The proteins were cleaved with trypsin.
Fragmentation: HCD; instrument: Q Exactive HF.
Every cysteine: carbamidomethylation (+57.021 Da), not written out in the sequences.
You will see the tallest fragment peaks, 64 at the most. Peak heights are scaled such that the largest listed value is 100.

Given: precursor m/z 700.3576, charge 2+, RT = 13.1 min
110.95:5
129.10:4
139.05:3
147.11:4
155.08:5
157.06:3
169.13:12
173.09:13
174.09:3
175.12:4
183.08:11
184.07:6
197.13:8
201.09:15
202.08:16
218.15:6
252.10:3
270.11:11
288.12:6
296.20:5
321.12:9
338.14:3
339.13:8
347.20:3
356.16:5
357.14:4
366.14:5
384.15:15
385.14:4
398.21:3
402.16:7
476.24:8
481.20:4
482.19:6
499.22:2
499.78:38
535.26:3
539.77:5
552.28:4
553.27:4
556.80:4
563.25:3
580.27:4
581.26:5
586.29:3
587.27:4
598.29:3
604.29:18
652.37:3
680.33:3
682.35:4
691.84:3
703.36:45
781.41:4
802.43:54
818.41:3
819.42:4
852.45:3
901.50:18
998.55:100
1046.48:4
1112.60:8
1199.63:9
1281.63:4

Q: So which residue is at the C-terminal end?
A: K, lysine.

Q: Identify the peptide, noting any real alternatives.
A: EASNPVVVQEEAK
Match probability: 99%

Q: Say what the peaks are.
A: 998.55 y9, 802.43 y7, 703.36 y6, 499.78 y9^2, 604.29 y5, 901.50 y8, 202.08 internal SN, 384.15 b4-H2O, 201.09 b2, 173.09 a2, 169.13 internal PV-CO, 183.08 b2-H2O, 270.11 b3-H2O, 1199.63 y11, 476.24 y4, 197.13 internal PV, 1112.60 y10, 402.16 b4, 288.12 b3, 218.15 y2, 482.19 b5-NH3, 184.07 internal SN-H2O, 296.20 internal PVV, 581.26 b6-NH3, 580.27 b6-H2O, 129.10 y1-H2O, 587.27 y5-NH3, 481.20 b5-H2O, 147.11 y1, 556.80 y10^2, 385.14 b4-NH3, 174.09 internal SN-CO, 347.20 y3, 586.29 y5-H2O, 680.33 b7-NH3, 652.37 internal PVVVQE, 691.84 precursor-NH3^2, 598.29 b6, 499.22 b5

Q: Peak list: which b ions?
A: b2, b3, b4, b5 and b6.